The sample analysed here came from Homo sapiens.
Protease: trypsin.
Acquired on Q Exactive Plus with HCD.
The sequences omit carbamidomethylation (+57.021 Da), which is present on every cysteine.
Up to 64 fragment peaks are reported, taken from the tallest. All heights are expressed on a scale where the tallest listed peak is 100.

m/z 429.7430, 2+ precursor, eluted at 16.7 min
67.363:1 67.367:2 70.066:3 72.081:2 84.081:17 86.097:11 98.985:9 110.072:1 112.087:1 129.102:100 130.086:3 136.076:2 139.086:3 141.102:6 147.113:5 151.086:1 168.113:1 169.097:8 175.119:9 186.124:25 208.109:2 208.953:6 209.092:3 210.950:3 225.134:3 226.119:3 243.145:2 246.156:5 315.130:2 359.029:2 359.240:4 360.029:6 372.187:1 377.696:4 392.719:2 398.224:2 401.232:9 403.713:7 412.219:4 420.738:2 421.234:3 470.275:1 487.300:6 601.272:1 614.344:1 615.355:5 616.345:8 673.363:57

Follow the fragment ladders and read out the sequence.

The precursor is at m/z 429.7430, its charge is 2+, and its neutral mass is 857.471 Da.

The y series goes from the C-terminus, and its starting value is water plus a proton (19.018):
y1 175.119: +156.101 = R
y2 246.156: +71.037 = A
y3 359.240: +113.084 = L/I
y4 487.300: +128.060 = Q
y5 616.345: +129.045 = E
y6 673.363: +57.018 = G
The last y ion falls 185.12 short of MH+, which corresponds to maybe G + K; order not shown

b-ion ladder, read starting at the N-terminus, from a single proton (1.007):
b2 186.124: +185.117 = maybe G + K; order not shown
b3 243.145: +57.021 = G
b4 372.187: +129.042 = E

Together the steps give <185.117>GEQLAR, with each open stretch written as its mass. Read L as L or I.

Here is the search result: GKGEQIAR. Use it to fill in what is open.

185.117: GK, 185.116 by calculation
Its calculated mass is 857.472 Da, and the precursor gives 857.471.

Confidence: 0.99
Marked peaks: 84.081 -> imm(K-NH3); 86.097 -> imm(L/I); 112.087 -> imm(R-NH3); 168.113 -> b2-H2O; 169.097 -> b2-NH3; 175.119 -> y1; 186.124 -> b2; 225.134 -> b3-H2O; 226.119 -> b3-NH3; 243.145 -> b3; 246.156 -> y2; 315.130 -> int. GEQ; 359.240 -> y3; 372.187 -> b4; 392.719 -> y7-NH3²⁺; 401.232 -> y7²⁺; 420.738 -> precursor-H2O²⁺; 421.234 -> precursor-NH3²⁺; 470.275 -> y4-NH3; 487.300 -> y4; 616.345 -> y5; 673.363 -> y6